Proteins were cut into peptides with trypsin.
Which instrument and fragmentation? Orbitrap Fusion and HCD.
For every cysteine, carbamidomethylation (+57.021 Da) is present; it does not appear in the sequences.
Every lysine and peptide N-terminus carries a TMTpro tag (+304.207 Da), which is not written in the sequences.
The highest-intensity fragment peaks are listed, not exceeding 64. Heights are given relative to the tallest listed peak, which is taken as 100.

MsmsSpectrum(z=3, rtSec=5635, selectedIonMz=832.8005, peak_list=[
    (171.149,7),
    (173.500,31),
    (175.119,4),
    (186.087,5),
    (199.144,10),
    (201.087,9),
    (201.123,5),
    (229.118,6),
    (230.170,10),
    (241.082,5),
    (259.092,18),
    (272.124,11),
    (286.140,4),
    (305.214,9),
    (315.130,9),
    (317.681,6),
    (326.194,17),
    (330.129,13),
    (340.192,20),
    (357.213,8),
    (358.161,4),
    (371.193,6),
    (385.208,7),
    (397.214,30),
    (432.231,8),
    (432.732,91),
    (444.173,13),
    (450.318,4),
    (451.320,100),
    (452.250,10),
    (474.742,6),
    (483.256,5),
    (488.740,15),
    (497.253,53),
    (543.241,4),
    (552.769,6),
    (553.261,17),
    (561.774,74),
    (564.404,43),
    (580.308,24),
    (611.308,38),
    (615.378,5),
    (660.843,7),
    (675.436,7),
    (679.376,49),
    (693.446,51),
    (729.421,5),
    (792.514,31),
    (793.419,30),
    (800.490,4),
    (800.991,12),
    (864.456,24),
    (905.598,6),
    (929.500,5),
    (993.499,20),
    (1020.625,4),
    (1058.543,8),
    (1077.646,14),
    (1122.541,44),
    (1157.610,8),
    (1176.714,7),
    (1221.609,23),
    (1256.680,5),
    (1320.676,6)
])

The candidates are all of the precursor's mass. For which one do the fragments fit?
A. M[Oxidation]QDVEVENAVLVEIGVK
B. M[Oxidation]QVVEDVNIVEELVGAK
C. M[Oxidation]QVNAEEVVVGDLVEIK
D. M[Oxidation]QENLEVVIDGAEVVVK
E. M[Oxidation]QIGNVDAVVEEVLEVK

Candidate C: M[Oxidation]QVNAEEVVVGDLVEIK. Matched b and y fragment ions: 3 for A, 4 for B, 17 for C, 3 for D and 6 for E.

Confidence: 99%
Fragment matches:
* 451.320 = y1
* 564.404 = y2
* 693.446 = y3
* 792.514 = y4
* 905.598 = y5
* 1020.625 = y6
* 1077.646 = y7
* 1176.714 = y8
* 452.250 = b1
* 580.308 = b2
* 679.376 = b3
* 793.419 = b4
* 864.456 = b5
* 993.499 = b6
* 1122.541 = b7
* 1221.609 = b8
* 1320.676 = b9
* 675.436 = y3-18
* 615.378 = b3-64
* 729.421 = b4-64
* 929.500 = b6-64
* 1058.543 = b7-64
* 1157.610 = b8-64
* 1256.680 = b9-64
* 171.149 = VV-28 internal
* 186.087 = NA internal
* 199.144 = VV internal
* 201.087 = AE internal
* 201.123 = EV-28 internal
* 229.118 = EV internal
* 241.082 = EE-18 internal
* 259.092 = EE internal
* 272.124 = VGD internal
* 286.140 = GDL internal
* 315.130 = NAE internal
* 330.129 = AEE internal
* 358.161 = EEV internal
* 371.193 = VVGD internal
* 385.208 = VGDL internal
* 444.173 = NAEE internal
* 305.214 = intact tag